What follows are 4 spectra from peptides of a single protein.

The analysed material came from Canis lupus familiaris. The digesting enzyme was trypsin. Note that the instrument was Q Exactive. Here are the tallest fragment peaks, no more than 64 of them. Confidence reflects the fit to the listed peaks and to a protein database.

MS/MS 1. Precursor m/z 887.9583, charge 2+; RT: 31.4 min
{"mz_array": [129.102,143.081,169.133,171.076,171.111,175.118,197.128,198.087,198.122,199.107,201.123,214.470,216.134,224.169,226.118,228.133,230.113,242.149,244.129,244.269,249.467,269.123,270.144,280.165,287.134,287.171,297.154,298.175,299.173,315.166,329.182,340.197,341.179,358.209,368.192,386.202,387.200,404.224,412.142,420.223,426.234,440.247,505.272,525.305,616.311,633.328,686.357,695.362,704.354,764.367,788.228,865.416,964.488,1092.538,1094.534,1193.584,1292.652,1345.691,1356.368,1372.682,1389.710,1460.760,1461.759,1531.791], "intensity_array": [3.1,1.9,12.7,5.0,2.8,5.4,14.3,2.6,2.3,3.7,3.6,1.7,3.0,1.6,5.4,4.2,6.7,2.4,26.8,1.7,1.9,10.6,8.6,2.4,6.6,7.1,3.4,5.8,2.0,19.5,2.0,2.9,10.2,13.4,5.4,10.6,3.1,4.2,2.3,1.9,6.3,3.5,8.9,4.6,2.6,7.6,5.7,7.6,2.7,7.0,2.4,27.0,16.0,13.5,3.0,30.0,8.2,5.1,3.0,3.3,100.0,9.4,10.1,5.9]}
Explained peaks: 175.118 (y1), 404.224 (y3), 505.272 (y4), 633.328 (y5), 764.367 (y6), 865.416 (y7), 964.488 (y8), 1092.538 (y9), 1193.584 (y10), 1292.652 (y11), 1389.710 (y12), 695.362 (y12++), 1460.760 (y13), 1531.791 (y14), 244.129 (b3), 315.166 (b4), 386.202 (b5), 387.200 (y3-NH3), 616.311 (y5-NH3), 1372.682 (y12-NH3), 686.357 (y12-H2O++), 226.118 (b3-H2O), 297.154 (b4-H2O), 368.192 (b5-H2O), 216.134 (a3), 287.171 (a4), 358.209 (a5), 143.081 (internal-AA), 169.133 (internal-PV-CO), 171.111 (internal-VA), 197.128 (internal-PV), 201.123 (internal-VT), 228.133 (internal-QV), 230.113 (internal-TQ), 242.149 (internal-VAA), 280.165 (internal-PVT-H2O), 298.175 (internal-PVT), 299.173 (internal-GVAA), 329.182 (internal-VTQ), 426.234 (internal-PVTQ), 525.305 (internal-PVTQV), 1461.759 (y13 iso1)
Shortlist:
1. SGVAAPVTQVTMQTTQR, firm

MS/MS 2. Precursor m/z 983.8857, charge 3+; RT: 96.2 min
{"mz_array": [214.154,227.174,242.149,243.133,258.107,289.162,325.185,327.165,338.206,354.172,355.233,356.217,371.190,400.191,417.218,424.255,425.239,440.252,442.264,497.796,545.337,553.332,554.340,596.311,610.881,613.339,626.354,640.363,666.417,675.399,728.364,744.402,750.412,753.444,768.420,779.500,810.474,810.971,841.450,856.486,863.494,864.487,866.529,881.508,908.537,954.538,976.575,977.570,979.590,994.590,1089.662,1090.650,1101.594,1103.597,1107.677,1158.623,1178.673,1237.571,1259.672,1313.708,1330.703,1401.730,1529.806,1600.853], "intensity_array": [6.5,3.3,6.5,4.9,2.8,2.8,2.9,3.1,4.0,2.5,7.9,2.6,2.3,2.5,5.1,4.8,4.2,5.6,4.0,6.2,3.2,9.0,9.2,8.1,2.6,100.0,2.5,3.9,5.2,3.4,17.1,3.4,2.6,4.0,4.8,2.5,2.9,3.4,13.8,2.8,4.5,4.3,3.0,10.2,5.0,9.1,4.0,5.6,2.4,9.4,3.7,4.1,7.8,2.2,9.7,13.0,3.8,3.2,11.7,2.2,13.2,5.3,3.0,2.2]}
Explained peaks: 289.162 (y2), 417.218 (y3), 613.339 (y5), 728.364 (y6), 841.450 (y7), 954.538 (y8), 1101.594 (y9), 1158.623 (y10), 1259.672 (y11), 1330.703 (y12), 1401.730 (y13), 1529.806 (y14), 1600.853 (y15), 242.149 (b2), 355.233 (b3), 442.264 (b4), 768.420 (b8), 881.508 (b9), 994.590 (b10), 1107.677 (b11), 400.191 (y3-NH3), 596.311 (y5-NH3), 338.206 (b3-NH3), 424.255 (b4-H2O), 425.239 (b4-NH3), 750.412 (b8-H2O), 863.494 (b9-H2O), 864.487 (b9-NH3), 976.575 (b10-H2O), 977.570 (b10-NH3), 1089.662 (b11-H2O), 1090.650 (b11-NH3), 214.154 (a2), 227.174 (internal-LL), 243.133 (internal-LE), 325.185 (internal-PVQ), 327.165 (internal-PGTA), 356.217 (internal-LLE), 440.252 (internal-PGTAL), 553.332 (internal-PGTALI)
Shortlist:
1. QLLSPGTALILLEAQAATGFLLDPVQNR, firm

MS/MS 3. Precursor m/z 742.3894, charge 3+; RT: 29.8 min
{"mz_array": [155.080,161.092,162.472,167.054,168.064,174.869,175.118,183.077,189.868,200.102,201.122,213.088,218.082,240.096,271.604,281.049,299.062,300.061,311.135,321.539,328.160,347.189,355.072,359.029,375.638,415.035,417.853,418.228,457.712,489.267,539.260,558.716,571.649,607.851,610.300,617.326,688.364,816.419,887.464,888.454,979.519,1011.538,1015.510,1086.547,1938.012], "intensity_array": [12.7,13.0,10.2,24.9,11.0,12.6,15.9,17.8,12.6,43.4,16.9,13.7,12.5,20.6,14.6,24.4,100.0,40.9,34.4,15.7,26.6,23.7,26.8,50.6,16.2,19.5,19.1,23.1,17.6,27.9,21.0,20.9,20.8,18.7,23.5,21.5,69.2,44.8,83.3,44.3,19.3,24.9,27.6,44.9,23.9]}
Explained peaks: 347.189 (y3), 418.228 (y4), 489.267 (y5), 617.326 (y6), 688.364 (y7), 816.419 (y8), 887.464 (y9), 1015.510 (y10), 1086.547 (y11), 1011.538 (b9), 328.160 (internal-QAQ)
Shortlist:
1. LKQLAEEQAQAQAQAQAAAEK, firm

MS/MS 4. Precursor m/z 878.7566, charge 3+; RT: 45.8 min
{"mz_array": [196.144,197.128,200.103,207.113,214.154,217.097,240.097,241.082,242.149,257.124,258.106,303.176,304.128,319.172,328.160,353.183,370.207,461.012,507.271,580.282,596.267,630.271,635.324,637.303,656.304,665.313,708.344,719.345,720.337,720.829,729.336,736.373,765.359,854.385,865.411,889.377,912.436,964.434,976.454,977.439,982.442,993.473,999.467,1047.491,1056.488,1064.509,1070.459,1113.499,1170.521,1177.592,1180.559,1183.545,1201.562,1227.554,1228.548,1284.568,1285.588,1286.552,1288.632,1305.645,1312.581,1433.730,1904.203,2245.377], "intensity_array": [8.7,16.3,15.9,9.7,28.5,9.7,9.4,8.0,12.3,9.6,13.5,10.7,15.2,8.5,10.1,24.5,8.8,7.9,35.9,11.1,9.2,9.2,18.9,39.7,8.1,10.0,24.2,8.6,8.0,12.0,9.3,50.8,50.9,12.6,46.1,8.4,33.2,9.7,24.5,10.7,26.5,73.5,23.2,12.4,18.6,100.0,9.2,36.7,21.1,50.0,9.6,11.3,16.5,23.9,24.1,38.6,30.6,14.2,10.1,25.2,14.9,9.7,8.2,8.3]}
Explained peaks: 303.176 (y2), 507.271 (y4), 635.324 (y5), 736.373 (y6), 865.411 (y7), 993.473 (y8), 1064.509 (y9), 1177.592 (y10), 1305.645 (y11), 242.149 (b2), 370.207 (b3), 999.467 (b8), 1201.562 (b10), 665.313 (b11++), 729.336 (b12++), 719.345 (y6-NH3), 976.454 (y8-NH3), 1047.491 (y9-NH3), 1288.632 (y11-NH3), 708.344 (y12-H2O++), 353.183 (b3-NH3), 596.267 (b5-H2O), 854.385 (b7-NH3), 982.442 (b8-NH3), 1113.499 (b9-NH3), 1183.545 (b10-H2O), 1312.581 (b11-NH3), 656.304 (b11-H2O++), 720.337 (b12-H2O++), 720.829 (b12-NH3++), 214.154 (a2), 200.103 (internal-AQ), 240.097 (internal-QE-H2O), 257.124 (internal-QQ), 258.106 (internal-QE), 328.160 (internal-AQQ)
Shortlist:
1. QLQEDKEQMAQQLAQETQGFQR, firm

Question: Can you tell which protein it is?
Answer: Plectin (PLEC, A0A8I3N0L9).